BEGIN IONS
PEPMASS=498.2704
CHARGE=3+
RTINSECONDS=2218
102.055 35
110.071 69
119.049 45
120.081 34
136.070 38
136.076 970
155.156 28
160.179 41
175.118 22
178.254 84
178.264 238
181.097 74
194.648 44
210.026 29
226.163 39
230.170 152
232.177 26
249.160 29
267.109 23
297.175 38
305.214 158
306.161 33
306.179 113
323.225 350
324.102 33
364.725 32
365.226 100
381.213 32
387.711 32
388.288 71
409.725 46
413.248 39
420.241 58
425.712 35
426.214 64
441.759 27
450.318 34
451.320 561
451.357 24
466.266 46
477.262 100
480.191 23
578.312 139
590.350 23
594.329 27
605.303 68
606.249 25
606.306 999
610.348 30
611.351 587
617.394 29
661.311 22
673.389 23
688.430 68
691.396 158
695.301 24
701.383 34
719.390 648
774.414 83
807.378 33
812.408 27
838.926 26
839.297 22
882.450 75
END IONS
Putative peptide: [+304.2071]-DGELYC[+57.0215]K[+304.2071] [likely, 80%] / [+304.2071]-DGEIYC[+57.0215]K[+304.2071] [unlikely, 15%]
Leucine and isoleucine cannot be told apart here.
Annotated peaks, taking the likeliest candidate:
- y1, 451.320
- y1 2+, 226.163
- y2, 611.351
- y2 2+, 306.179
- y3, 774.414
- y3 2+, 387.711
- b1, 420.241
- b2, 477.262
- b3, 606.306
- b4, 719.390
- b5, 882.450
- y2-NH3, 594.329
- b4-H2O, 701.383
- a3, 578.312
- a4, 691.396
- YC[+57.0215] internal, 324.102
- imm. E, 102.055
- imm. Y, 136.076
- whole tag, 305.214

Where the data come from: Organism(s): Mus musculus. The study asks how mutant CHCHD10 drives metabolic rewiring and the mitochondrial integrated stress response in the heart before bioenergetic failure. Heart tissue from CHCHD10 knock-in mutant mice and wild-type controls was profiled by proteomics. Digestion enzyme: trypsin. Acquisition details: instrument Orbitrap Fusion Lumos, fragmentation HCD.